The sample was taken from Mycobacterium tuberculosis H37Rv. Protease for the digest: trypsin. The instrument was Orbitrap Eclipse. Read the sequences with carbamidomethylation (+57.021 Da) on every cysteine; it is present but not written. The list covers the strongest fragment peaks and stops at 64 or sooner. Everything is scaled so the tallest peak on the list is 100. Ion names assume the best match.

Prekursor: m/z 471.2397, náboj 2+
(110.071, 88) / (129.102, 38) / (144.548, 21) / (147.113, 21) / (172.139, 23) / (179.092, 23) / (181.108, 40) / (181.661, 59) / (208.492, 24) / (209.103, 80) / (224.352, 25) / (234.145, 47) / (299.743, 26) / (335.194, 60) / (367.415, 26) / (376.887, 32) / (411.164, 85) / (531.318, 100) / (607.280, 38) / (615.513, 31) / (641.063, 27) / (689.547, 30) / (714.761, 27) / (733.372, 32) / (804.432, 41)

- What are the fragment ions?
  y1	147.113
y2	234.145
y3	335.194
y5	531.318
y7	733.372
b2	209.103
b4	411.164
b6	607.280
y1-H2O	129.102
a2	181.108
H immonium	110.071

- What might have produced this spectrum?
  HASDPVTSK [0.99]

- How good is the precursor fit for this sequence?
  We calculate m/z 471.2380, so the error is +3.6 ppm.

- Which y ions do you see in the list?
  y1, y2, y3, y5 and y7.

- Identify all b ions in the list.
  b2, b4 and b6.

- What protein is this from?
  2-isopropylmalate synthase (leuA, P9WQB3), residues 608 to 616.